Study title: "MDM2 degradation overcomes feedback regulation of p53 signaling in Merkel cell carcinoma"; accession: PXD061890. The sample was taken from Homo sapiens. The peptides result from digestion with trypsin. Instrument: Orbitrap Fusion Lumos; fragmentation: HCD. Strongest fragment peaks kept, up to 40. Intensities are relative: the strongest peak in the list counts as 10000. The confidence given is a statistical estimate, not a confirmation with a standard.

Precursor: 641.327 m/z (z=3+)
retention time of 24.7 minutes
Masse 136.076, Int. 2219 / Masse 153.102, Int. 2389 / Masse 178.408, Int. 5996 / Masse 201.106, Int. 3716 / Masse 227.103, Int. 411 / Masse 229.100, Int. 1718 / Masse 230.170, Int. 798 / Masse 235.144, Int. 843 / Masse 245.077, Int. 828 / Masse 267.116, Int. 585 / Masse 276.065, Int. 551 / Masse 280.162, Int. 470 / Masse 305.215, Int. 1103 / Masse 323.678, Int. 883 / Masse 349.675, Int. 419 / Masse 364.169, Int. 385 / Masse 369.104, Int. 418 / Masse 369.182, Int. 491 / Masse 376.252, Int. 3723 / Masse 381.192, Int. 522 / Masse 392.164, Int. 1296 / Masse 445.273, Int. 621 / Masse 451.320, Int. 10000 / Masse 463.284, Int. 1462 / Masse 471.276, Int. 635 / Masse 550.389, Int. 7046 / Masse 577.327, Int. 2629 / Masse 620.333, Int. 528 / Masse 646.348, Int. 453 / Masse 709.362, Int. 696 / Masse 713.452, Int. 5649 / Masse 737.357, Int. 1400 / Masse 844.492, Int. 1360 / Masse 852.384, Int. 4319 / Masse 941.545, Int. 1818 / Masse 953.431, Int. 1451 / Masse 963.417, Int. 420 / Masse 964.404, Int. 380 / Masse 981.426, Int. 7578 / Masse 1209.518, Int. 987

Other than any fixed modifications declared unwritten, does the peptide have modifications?
Yep: a TMTpro tag on the N-terminus, carbamidomethylation on C4 and a TMTpro tag on K11.

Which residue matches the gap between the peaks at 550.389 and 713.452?
Here the gap is 163.063, a match for tyrosine (Y) with its residue mass of 163.063.

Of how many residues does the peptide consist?
A total of 11 residues.

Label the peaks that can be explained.
451.32 [y1 +K[+304.2071]] | 550.39 [y2 +V] | 713.45 [y3 +Y] | 844.49 [y4 +M] | 941.55 [y5 +P] | 471.28 [y5++] | 376.25 [b1 +[+304.2071]-A] | 463.28 [b2 +S] | 577.33 [b3 +N] | 737.36 [b4 +C[+57.0215]] | 852.38 [b5 +D] | 981.43 [b6 +E] | 1209.52 [b8 +PM] | 445.27 [b2-H2O] | 963.42 [b6-H2O] | 964.40 [b6-NH3] | 709.36 [a4] | 953.43 [a6] | 201.11 [internal PM-CO] | 227.10 [internal EP] | 229.10 [internal PM] | 245.08 [internal DE] | 276.07 [internal C[+57.0215]D] | 392.16 [internal PMY] | 136.08 [Imm-Y] | 305.22 [tag ion]

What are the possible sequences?
- [+304.2071]-ASNC[+57.0215]DEPMYVK[+304.2071] [very high]

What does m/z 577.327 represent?
The peak at m/z 577.327 comes from b3, that is, the first 3 residues (ASN), charge 1+.

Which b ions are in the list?
b1, b2, b3, b4, b5, b6 and b8.

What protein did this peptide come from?
Small ribosomal subunit protein eS12 (RPS12, P25398), residues 53 to 63.